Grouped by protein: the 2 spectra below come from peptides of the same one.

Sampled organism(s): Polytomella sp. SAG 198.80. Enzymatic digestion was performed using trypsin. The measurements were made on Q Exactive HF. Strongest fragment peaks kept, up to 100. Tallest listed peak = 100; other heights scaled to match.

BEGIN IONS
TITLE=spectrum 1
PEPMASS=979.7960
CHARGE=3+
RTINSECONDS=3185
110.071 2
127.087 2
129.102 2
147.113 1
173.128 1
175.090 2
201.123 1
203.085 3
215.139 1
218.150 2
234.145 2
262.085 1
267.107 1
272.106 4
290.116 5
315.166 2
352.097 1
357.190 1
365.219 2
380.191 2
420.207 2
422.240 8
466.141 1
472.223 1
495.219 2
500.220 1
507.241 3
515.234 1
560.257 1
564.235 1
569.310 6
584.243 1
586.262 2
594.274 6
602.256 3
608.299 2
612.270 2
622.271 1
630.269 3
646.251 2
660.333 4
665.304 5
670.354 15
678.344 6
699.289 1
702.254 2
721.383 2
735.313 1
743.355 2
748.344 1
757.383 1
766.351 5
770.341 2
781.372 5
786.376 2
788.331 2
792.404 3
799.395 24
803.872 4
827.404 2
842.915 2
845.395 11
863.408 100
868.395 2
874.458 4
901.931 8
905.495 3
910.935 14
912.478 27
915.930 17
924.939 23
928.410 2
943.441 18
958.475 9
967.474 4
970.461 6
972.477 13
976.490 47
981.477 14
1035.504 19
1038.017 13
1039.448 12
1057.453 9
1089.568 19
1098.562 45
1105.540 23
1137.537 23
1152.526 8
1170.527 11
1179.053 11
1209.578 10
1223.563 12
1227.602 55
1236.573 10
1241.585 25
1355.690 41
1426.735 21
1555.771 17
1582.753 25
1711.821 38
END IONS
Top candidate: AMSLNM(+15.99)GM(+15.99)LASNEEAKEWIETFGFAK (99%)
Matched peaks:
  1227.602 y10
  1098.562 y9
  1355.690 y11
  912.478 y8
  799.395 y7
  1105.540 y20-CH4SO 2+
  1137.537 y20 2+
  1426.735 y12
  1035.504 y18 2+
  943.441 y16 2+
  1555.771 y13
  670.354 y6
  1209.578 y10-H2O
  422.240 y4
  569.310 y5
  970.461 y17-NH3 2+
  678.344 y11 2+
  290.116 b3
  272.106 b3-H2O
  203.085 b2
  175.090 a2
  842.915 y14 2+
  365.219 y3
  129.102 y1-H2O
  315.166 internal-SLN
  218.150 y2
  500.220 b5-NH3
  147.113 y1
  466.141 internal-NM(+15.99)GM(+15.99)
  352.097 internal-M(+15.99)GM(+15.99)
  201.123 y2-NH3
Probable co-eluting peptide: ELSETC(+57.02)HSILALLDEHLIPTASSGESK, 3+, precursor 979.82. Ions: y2 234.145, y4 420.207, y5 507.241, b5 560.257, y6 594.274, y7 665.304, y8 766.351, y9 863.408, y10 976.490, b9 1057.453, b11 1241.585, b15 1711.821

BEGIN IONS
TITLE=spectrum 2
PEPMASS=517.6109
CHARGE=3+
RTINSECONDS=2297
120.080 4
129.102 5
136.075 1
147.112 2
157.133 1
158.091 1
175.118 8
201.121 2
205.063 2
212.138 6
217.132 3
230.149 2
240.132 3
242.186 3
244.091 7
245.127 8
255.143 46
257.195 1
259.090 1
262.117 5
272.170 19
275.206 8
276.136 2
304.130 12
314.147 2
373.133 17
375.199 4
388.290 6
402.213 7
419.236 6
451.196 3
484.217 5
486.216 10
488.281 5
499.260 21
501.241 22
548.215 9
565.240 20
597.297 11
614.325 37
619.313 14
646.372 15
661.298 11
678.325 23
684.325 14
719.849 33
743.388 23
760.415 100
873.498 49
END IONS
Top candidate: M(+15.99)GVFNIINEELKK (99%)
Matched peaks:
  760.415 y6
  873.498 y7
  614.325 b6-CH4SO
  678.325 b6
  743.388 y6-NH3
  501.241 b5-CH4SO
  565.240 b5
  373.133 internal-NEE
  646.372 y5
  304.130 b3
  661.298 b6-NH3
  486.216 internal-INEE
  548.215 b5-NH3
  275.206 y2
  244.091 internal-NE
  388.290 y3
  129.102 y1-H2O
  262.117 internal-FN
  488.281 internal-FNII
  120.080 imm(F)
  375.199 internal-FNI
  451.196 b4
  240.132 b3-CH4SO
  242.186 internal-LK
  276.136 a3
  205.063 b2
  147.112 y1
  259.090 internal-EE
  257.195 y2-H2O

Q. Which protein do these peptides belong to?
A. Uncharacterized protein (PPAR00522_LOCUS8147, A0A6U0UXS4, Polytomella parva).

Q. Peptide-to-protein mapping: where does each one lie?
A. MGVFNIINEELKK (84-96), AMSLNMGMLASNEEAKEWIETFGFAK (177-202).

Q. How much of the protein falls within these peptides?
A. 13%, that is 39 of 299 residues.